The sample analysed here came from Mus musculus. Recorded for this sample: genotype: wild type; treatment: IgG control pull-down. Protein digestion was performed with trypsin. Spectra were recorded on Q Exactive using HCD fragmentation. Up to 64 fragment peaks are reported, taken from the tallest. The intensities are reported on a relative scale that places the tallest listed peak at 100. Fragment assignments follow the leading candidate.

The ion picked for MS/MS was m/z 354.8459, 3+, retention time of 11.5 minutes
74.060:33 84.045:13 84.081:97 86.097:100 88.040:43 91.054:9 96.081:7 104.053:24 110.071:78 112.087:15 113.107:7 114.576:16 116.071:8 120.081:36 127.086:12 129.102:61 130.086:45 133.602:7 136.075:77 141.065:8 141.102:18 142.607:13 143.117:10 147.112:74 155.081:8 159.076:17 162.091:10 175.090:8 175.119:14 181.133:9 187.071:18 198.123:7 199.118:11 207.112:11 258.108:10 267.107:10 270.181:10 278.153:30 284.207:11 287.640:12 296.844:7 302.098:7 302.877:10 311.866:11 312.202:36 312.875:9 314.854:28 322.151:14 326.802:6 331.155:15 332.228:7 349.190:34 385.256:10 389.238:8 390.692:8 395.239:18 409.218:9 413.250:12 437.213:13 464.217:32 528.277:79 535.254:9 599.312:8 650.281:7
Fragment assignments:
y1 147.112
y1^2 74.060
y2 278.153
y3 349.190
y4 464.217
y5 535.254
y6 650.281
b1 199.118
b2 312.202
b3 413.250
b4 528.277
b5 599.312
y1-H2O 129.102
y1-NH3 130.086
b3-H2O 395.239
b3-H2O^2 198.123
a2 284.207
a3 385.256
internal DA-CO 159.076
internal DA 187.071
internal ADA 258.108
internal DAD 302.098
K-NH3 immonium 84.081
L/I immonium 86.097
D immonium 88.040
M immonium 104.053
R-NH3 immonium 112.087
Sequences that fit: {"[+42.0106]-RLTDADAMK": 0.85, "anything else": 0.15}
Mods: acetylation on the N-terminus
Matched intensity: 60%
Protein: ATP synthase F(1) complex subunit alpha, mitochondrial (Atp5f1a, Q03265)
Species: Mus musculus
Residues the ladder does not order: none